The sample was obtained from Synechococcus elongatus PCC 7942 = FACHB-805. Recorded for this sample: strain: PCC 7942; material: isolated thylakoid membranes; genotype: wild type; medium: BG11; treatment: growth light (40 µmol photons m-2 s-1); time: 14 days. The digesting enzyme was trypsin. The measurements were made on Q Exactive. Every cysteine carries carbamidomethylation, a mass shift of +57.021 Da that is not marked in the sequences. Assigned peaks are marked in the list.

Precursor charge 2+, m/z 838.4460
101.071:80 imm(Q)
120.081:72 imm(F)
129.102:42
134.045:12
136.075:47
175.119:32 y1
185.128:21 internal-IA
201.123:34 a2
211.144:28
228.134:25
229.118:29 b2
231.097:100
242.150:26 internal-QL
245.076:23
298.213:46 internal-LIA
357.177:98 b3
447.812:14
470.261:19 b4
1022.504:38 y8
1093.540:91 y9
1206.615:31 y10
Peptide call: LDQLIAAENWTFVR (highly likely)
Modified residues: none | Theoretical neutral mass: 1674.8730 Da | Share of listed intensity explained: 68% | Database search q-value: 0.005 | Organism: Synechococcus elongatus | Measured neutral mass: 1674.877 Da